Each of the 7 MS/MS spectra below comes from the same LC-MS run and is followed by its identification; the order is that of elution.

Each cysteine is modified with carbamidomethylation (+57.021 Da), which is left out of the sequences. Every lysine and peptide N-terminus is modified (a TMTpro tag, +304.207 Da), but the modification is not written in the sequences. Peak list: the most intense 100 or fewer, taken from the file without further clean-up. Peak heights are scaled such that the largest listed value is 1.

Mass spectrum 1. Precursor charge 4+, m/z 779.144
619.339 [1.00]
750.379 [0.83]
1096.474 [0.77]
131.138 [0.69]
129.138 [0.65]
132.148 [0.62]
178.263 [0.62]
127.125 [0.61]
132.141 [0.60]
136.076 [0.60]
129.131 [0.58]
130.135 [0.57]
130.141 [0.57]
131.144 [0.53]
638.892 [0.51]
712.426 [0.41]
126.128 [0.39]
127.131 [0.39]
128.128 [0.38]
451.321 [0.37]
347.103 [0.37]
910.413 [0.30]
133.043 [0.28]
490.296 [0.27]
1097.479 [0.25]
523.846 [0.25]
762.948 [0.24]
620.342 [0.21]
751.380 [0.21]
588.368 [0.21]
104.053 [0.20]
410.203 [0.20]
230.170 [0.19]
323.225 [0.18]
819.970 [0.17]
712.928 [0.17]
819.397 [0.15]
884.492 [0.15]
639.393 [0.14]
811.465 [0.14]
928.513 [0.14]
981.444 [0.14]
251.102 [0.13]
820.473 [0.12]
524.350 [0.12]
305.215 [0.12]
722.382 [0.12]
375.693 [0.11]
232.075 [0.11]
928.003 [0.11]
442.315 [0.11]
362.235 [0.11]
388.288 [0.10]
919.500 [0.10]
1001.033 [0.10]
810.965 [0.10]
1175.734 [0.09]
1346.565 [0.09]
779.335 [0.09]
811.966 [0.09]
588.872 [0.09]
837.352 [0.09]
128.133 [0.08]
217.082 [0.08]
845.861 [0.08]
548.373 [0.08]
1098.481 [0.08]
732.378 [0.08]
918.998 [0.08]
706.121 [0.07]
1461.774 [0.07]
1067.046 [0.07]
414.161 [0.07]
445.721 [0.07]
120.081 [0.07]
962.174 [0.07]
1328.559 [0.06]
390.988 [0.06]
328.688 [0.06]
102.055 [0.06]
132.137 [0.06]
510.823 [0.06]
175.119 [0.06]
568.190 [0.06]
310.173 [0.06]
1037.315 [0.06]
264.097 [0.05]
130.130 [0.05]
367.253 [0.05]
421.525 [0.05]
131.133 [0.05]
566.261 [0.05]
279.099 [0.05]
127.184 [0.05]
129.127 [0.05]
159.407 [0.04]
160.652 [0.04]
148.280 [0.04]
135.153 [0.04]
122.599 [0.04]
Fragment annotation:
ion	m/z
imm. E	102.055
imm. M	104.053
imm. F	120.081
tag reporter	126.128
tag reporter	127.125
tag reporter	127.131
tag reporter	128.128
tag reporter	128.133
tag reporter	129.127
tag reporter	129.131
tag reporter	129.138
tag reporter	130.130
tag reporter	130.135
tag reporter	130.141
tag reporter	131.133
tag reporter	131.138
tag reporter	131.144
tag reporter	132.137
tag reporter	132.141
tag reporter	132.148
imm. C(cam)	133.043
tag reporter	135.153
imm. Y	136.076
SE internal	217.082
CA internal	232.075
YS internal	251.102
DY internal	279.099
cleaved tag	305.215
CAD internal	347.103
b1+	362.235
y2++	442.315
y1+	451.321
b2+	490.296
y3++	523.846
y3++ 13C	524.350
y4++	588.368
y4++ 13C	588.872
b3+	619.339
b3+ 13C	620.342
y5++	638.892
y5++ 13C	639.393
y6++	712.426
y6++ 13C	712.928
a4+	722.382
b4-H2O+	732.378
b4+	750.379
b4+ 13C	751.380
y7++	762.948
y8-H2O++	810.965
y8-NH3++	811.465
y8-NH3++ 13C	811.966
y8++	819.970
y8++ 13C	820.473
y9++	884.492
b5+	910.413
y10-H2O++	918.998
y10-NH3++	919.500
y10++	928.003
y10++ 13C	928.513
b6+	981.444
y11-NH3++	1001.033
y12++	1067.046
b7+	1096.474
b7+ 13C	1097.479
b7+ 13C2	1098.481
y4+	1175.734
b9-H2O+	1328.559
b9+	1346.565
Top candidate: GQEMCADYSENTFTEYKK
Assignment confidence: very strong, 99%
Modifications: only the fixed ones; Elemental formula: C117[13C]21H212N26[15N]6O44S2; Backbone bonds with an ion: 17 of 17; Taxon: Mus musculus

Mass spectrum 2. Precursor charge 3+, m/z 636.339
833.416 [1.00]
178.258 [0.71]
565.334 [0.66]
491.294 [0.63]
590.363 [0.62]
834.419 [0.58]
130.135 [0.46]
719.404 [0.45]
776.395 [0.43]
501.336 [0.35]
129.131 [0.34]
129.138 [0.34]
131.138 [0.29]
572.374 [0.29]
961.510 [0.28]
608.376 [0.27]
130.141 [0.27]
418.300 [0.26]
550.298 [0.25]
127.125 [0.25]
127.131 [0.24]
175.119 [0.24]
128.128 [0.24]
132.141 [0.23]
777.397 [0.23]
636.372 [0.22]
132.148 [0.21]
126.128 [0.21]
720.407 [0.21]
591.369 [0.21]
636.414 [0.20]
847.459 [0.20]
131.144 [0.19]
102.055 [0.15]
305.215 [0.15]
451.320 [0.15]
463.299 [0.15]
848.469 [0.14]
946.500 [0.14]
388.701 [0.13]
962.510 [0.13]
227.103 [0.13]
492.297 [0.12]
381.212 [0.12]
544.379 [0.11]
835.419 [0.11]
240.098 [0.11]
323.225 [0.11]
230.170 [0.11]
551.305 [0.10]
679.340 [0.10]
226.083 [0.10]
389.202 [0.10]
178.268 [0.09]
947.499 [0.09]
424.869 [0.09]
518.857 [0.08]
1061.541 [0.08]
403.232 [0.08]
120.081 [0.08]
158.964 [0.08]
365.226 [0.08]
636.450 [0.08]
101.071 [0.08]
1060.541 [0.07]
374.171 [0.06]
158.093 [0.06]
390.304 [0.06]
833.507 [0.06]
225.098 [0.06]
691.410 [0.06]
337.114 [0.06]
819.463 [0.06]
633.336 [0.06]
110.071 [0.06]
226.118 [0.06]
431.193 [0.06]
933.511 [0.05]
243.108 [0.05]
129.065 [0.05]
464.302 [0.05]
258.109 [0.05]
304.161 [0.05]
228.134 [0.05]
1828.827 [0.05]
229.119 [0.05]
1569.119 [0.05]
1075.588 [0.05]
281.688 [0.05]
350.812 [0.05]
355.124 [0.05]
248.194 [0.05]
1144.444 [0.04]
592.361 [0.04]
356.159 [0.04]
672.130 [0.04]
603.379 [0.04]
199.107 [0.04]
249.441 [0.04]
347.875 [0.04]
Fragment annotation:
ion	m/z
imm. Q	101.071
imm. E	102.055
imm. F	120.081
tag reporter	126.128
tag reporter	127.125
tag reporter	127.131
tag reporter	128.128
tag reporter	129.131
tag reporter	129.138
tag reporter	130.135
tag reporter	130.141
tag reporter	131.138
tag reporter	131.144
tag reporter	132.141
tag reporter	132.148
y1-NH3+	158.093
y1+	175.119
PE-CO internal	199.107
PE internal	227.103
NL internal	228.134
VE internal	229.119
EQ-H2O internal	240.098
QN internal	243.108
EQ internal	258.109
y2+	304.161
cleaved tag	305.215
PEF-H2O internal	356.159
PEF internal	374.171
y6++	388.701
y6++ 13C	389.202
y3+	403.232
GPEF internal	431.193
a1+	463.299
a1+ 13C	464.302
b1+	491.294
b1+ 13C	492.297
y4+	550.298
y4+ 13C	551.305
b2+	590.363
b2+ 13C	591.369
y5+	679.340
a3+	691.410
b3+	719.404
b3+ 13C	720.407
y6+	776.395
y6+ 13C	777.397
y7+	833.416
y7+ 13C	834.419
y7+ 13C2	835.419
b4+	847.459
b4+ 13C	848.469
a5+	933.511
y8+	946.500
y8+ 13C	947.499
b5+	961.510
b5+ 13C	962.510
y9+	1060.541
y9+ 13C	1061.541
Top candidate: WVEQNLGPEFVER
Assignment confidence: very strong, 99%
Modifications: only the fixed ones; Elemental formula: C81[13C]7H132N20[15N]2O25; Backbone bonds with an ion: 12 of 12; Taxon: Mus musculus

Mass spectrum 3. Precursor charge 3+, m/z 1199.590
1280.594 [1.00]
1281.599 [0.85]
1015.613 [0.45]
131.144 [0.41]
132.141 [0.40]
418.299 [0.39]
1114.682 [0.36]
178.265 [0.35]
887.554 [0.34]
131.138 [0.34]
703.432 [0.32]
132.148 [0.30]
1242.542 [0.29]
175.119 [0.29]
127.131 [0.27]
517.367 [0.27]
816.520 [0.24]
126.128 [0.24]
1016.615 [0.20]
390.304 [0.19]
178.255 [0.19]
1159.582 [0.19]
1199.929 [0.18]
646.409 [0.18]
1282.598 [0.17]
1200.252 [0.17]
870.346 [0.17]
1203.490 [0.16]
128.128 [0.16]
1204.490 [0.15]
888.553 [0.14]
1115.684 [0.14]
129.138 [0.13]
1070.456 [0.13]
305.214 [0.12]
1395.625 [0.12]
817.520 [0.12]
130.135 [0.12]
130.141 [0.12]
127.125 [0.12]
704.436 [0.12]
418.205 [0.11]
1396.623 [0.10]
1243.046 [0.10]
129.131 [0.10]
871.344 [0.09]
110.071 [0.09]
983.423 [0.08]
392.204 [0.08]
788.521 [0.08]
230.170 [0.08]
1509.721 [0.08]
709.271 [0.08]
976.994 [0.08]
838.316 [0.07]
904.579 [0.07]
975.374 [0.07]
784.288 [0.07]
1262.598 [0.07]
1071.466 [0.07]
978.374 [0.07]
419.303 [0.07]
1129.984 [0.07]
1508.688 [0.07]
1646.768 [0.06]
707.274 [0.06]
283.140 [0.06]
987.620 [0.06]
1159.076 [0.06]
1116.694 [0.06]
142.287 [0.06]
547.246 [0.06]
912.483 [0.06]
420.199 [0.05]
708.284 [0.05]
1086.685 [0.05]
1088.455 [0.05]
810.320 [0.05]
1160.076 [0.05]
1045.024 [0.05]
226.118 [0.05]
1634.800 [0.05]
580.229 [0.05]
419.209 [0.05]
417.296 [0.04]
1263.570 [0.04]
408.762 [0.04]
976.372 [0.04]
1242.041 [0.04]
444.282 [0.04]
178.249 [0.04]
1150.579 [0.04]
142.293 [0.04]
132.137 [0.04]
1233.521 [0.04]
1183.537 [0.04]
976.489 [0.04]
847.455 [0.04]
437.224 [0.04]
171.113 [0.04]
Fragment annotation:
ion	m/z
imm. H	110.071
tag reporter	126.128
tag reporter	127.125
tag reporter	127.131
tag reporter	128.128
tag reporter	129.131
tag reporter	129.138
tag reporter	130.135
tag reporter	130.141
tag reporter	131.138
tag reporter	131.144
tag reporter	132.137
tag reporter	132.141
tag reporter	132.148
GL internal	171.113
y1+	175.119
PQ internal	226.118
PQG internal	283.140
cleaved tag	305.214
a1+	390.304
y3+	418.205
b1+	418.299
y3+ 13C	419.209
b1+ 13C	419.303
PQGH internal	420.199
b2+	517.367
y4+	547.246
PQGHC internal	580.229
b3+	646.409
b4+	703.432
b4+ 13C	704.436
y5+	707.274
y5+ 13C	708.284
PQGHCE internal	709.271
a5+	788.521
b5+	816.520
b5+ 13C	817.520
b13++	847.455
y6+	870.346
y6+ 13C	871.344
b6+	887.554
b6+ 13C	888.553
b15++	976.489
b15++ 13C	976.994
y7+	983.423
a7+	987.620
b7+	1015.613
b7+ 13C	1016.615
b16++	1045.024
y8+	1070.456
y8+ 13C	1071.466
a8+	1086.685
b8+	1114.682
b8+ 13C	1115.684
b8+ 13C2	1116.694
b18-NH3++	1150.579
b18++	1159.076
y9+	1183.537
y20-NH3++	1233.521
y20++	1242.041
y10-H2O+	1262.598
y10-NH3+	1263.570
y10+	1280.594
y10+ 13C	1281.599
y10+ 13C2	1282.598
y11+	1395.625
y11+ 13C	1396.623
y12+	1508.688
Top candidate: LVEGLAQVPQGHCEEHLDPLSIYCEQDR
Assignment confidence: very strong, 99%
Modifications: only the fixed ones; Elemental formula: C148[13C]7H243N41[15N]2O51S2; Backbone bonds with an ion: 21 of 27; Taxon: Mus musculus

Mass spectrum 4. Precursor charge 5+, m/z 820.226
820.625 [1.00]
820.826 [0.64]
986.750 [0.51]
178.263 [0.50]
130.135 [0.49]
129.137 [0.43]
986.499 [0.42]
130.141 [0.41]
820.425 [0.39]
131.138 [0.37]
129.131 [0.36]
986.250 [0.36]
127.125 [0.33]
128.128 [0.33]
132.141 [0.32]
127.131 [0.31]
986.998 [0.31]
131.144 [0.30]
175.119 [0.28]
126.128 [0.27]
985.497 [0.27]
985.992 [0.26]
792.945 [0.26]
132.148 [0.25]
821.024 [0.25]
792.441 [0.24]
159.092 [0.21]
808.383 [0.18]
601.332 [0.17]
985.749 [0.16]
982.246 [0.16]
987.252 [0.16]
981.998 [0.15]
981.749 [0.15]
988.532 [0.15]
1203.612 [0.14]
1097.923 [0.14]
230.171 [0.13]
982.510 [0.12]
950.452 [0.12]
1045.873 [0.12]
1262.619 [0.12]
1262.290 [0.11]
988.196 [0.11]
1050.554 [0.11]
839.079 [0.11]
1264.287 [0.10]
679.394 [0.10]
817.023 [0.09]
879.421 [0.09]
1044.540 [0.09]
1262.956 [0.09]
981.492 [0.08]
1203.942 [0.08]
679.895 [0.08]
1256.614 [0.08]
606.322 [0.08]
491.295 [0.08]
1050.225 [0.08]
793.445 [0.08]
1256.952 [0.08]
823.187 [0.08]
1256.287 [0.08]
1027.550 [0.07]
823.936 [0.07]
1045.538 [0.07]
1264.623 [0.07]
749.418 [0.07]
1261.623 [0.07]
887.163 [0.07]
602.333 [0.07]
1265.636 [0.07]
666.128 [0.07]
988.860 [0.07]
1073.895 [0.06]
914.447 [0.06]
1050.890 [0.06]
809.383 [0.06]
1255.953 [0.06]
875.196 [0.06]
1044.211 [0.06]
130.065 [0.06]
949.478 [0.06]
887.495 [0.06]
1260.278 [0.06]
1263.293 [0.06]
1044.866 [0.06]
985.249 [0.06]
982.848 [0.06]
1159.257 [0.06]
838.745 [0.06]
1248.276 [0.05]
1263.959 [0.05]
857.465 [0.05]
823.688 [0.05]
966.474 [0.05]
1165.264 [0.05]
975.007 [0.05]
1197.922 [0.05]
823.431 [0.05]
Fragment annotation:
ion	m/z
tag reporter	126.128
tag reporter	127.125
tag reporter	127.131
tag reporter	128.128
tag reporter	129.131
tag reporter	129.137
tag reporter	130.135
tag reporter	130.141
tag reporter	131.138
tag reporter	131.144
tag reporter	132.141
tag reporter	132.148
imm. W	159.092
y1+	175.119
b1+	491.295
y5+	601.332
y5+ 13C	602.333
b2+	606.322
y12++	679.394
y12++ 13C	679.895
y14++	792.441
y14++ 13C	792.945
y14++ 13C2	793.445
b4+	808.383
b4+ 13C	809.383
b16+++	838.745
b16+++ 13C	839.079
b5+	879.421
b6+	950.452
y9-NH3+	1027.550
Top candidate: WDSDAAWGMDRVEEKEPEVTISSIRPISER
Assignment confidence: strong, 90%
Modifications: only the fixed ones; Elemental formula: C166[13C]14H284N44[15N]4O58S; Backbone bonds with an ion: 9 of 29; Taxon: Mus musculus

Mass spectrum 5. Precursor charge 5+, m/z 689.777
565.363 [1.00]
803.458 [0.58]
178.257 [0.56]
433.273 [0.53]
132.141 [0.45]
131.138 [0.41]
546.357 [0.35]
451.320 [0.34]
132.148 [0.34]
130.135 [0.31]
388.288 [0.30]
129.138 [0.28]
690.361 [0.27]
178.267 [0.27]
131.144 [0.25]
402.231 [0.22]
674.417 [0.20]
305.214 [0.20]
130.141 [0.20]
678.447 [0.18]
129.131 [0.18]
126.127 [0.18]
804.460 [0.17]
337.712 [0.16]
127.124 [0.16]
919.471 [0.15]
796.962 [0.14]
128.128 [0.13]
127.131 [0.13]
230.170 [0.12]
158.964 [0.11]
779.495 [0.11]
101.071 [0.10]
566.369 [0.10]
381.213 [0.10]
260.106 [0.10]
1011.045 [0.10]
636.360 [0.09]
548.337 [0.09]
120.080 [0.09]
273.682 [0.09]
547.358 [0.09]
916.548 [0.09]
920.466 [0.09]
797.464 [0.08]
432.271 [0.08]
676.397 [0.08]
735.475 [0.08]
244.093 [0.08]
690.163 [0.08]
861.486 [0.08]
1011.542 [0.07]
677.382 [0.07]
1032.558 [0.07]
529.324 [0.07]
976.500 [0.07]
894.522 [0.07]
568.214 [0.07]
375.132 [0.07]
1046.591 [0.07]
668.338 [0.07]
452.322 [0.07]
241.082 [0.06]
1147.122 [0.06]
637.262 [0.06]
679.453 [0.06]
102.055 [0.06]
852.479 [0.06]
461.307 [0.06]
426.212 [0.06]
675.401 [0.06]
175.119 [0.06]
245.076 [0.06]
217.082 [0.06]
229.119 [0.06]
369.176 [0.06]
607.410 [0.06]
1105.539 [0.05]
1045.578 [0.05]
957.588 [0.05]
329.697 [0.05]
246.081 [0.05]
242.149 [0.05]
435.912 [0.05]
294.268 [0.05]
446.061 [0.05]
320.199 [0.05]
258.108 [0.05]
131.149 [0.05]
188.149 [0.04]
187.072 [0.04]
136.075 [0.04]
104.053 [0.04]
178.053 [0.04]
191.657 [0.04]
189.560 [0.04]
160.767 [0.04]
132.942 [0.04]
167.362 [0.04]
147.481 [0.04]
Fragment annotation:
ion	m/z
imm. Q	101.071
imm. E	102.055
imm. M	104.053
tag reporter	126.127
tag reporter	127.124
tag reporter	127.131
tag reporter	128.128
tag reporter	129.131
tag reporter	129.138
tag reporter	130.135
tag reporter	130.141
tag reporter	131.138
tag reporter	131.144
tag reporter	131.149
tag reporter	132.141
tag reporter	132.148
AD internal	187.072
DT internal	217.082
DI internal	229.119
LQ internal	242.149
QD internal	244.093
ED internal	245.076
QE internal	258.108
MQ internal	260.106
cleaved tag	305.214
MQD internal	375.132
b1+	433.273
y1+	451.320
y1+ 13C	452.322
b2+	546.357
b2+ 13C	547.358
y2-NH3+	548.337
y2+	565.363
y2+ 13C	566.369
b3+	674.417
DKQ internal	676.397
EDK internal	677.382
y3+	678.447
y3+ 13C	679.453
y4+	779.495
b8++	796.962
b8++ 13C	797.464
b4+	803.458
b4+ 13C	804.460
b9-NH3++	852.479
y5+	894.522
b5+	916.548
b12++	1011.045
b12++ 13C	1011.542
b6+	1045.578
b6+ 13C	1046.591
Top candidate: QLQELEDKQNADISAMQDTINK
Assignment confidence: very strong, 99%
Modifications: only the fixed ones; Elemental formula: C128[13C]21H249N33[15N]6O50S; Backbone bonds with an ion: 13 of 21; Taxon: Mus musculus

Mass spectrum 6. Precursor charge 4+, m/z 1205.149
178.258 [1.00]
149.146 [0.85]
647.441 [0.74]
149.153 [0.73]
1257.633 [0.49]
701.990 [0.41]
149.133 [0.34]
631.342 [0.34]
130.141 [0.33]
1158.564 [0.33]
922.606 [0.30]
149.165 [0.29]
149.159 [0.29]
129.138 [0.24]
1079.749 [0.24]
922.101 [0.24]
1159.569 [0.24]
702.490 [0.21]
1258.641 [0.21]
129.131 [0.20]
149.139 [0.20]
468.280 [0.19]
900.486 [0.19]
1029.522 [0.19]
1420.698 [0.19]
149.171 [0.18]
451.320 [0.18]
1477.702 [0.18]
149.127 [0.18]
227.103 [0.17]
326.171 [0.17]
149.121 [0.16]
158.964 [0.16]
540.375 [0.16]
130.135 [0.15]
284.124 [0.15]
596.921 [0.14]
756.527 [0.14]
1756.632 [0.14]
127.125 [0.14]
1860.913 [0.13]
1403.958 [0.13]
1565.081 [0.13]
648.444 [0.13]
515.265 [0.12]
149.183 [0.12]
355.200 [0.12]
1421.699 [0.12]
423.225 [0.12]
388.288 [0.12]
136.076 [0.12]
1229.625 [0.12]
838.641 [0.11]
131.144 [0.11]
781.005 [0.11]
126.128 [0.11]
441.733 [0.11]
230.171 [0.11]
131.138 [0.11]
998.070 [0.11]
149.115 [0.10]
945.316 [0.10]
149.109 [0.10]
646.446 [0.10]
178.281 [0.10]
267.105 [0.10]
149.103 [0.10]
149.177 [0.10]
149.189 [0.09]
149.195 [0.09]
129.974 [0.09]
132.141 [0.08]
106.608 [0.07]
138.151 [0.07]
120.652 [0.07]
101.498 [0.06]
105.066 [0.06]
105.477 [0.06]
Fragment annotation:
ion	m/z
tag reporter	126.128
tag reporter	127.125
tag reporter	129.131
tag reporter	129.138
tag reporter	130.135
tag reporter	130.141
tag reporter	131.138
tag reporter	131.144
tag reporter	132.141
imm. Y	136.076
GPE internal	284.124
PEV internal	326.171
y1+	451.320
b1+	468.280
y4++	540.375
y5++	596.921
b2+	631.342
y3+	647.441
y3+ 13C	648.444
y7++	701.990
y7++ 13C	702.490
PIIK internal	756.527
b5+	900.486
y11++	922.101
y11++ 13C	922.606
b6+	1029.522
y4+	1079.749
b7+	1158.564
b7+ 13C	1159.569
b8+	1257.633
b8+ 13C	1258.641
b9+	1420.698
b9+ 13C	1421.699
b10+	1477.702
Top candidate: YYPTAEEVYGPEVETIVQEEDTQPLTEPIIKPVK
Assignment confidence: strong, 90%
Modifications: only the fixed ones; Elemental formula: C202[13C]21H349N41[15N]6O69; Backbone bonds with an ion: 14 of 33; Taxon: Mus musculus

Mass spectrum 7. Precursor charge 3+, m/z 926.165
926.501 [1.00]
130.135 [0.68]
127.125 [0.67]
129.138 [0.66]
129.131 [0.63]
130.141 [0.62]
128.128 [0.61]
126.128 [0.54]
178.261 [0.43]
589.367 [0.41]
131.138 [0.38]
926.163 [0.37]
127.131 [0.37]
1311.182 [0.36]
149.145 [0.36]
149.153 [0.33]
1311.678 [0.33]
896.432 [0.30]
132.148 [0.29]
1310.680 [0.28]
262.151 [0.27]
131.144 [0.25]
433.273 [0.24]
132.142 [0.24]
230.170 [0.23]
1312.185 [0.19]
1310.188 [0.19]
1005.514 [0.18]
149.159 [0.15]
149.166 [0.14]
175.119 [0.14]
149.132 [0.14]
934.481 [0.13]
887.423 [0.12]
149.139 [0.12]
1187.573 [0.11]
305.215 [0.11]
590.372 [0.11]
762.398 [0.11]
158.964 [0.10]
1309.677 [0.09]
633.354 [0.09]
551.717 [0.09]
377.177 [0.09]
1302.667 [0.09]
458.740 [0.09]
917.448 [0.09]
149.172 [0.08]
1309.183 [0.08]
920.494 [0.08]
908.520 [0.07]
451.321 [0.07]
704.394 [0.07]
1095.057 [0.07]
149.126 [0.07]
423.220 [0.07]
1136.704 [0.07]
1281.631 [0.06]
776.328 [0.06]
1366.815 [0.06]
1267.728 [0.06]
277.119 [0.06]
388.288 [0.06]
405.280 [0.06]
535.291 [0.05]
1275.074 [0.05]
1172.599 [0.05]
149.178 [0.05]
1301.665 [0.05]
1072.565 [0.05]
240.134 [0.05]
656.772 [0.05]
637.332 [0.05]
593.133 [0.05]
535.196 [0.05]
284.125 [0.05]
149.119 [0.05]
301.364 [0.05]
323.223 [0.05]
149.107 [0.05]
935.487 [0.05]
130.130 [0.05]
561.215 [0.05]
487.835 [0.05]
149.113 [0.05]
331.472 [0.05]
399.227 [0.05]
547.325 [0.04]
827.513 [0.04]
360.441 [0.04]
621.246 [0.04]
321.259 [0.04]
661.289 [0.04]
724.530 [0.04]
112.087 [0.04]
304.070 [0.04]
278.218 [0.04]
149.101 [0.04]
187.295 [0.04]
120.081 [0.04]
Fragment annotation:
ion	m/z
imm. R-NH3	112.087
imm. F	120.081
tag reporter	126.128
tag reporter	127.125
tag reporter	127.131
tag reporter	128.128
tag reporter	129.131
tag reporter	129.138
tag reporter	130.130
tag reporter	130.135
tag reporter	130.141
tag reporter	131.138
tag reporter	131.144
tag reporter	132.142
tag reporter	132.148
y1+	175.119
cleaved tag	305.215
a1+	405.280
b1+	433.273
y5+	589.367
y5+ 13C	590.372
b3+	633.354
y6+	704.394
b4+	762.398
b6-NH3+	917.448
parent-NH3+++	920.494
parent+++	926.163
parent+++ 13C	926.501
b6+	934.481
b6+ 13C	935.487
b7+	1005.514
y16++	1072.565
y7+	1136.704
y18++	1172.599
y8+	1267.728
b9+	1281.631
y9+	1366.815
Top candidate: QAEETAAFEEVMKDLSLTR
Assignment confidence: very strong, 99%
Modifications: only the fixed ones; Elemental formula: C108[13C]14H200N26[15N]4O40S; Backbone bonds with an ion: 12 of 18; Taxon: Mus musculus

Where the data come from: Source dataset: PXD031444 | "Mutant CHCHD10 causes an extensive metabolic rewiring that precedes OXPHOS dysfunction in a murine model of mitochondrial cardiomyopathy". The sample originates from Mus musculus. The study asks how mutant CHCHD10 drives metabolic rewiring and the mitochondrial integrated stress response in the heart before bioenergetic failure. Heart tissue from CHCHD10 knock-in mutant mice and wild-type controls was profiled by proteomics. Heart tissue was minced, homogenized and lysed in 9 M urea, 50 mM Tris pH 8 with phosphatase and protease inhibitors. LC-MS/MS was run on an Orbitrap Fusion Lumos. Experimental condition: material: heart. Digest: trypsin. The mass spectrometer used was Orbitrap Fusion Lumos, with HCD as the fragmentation method.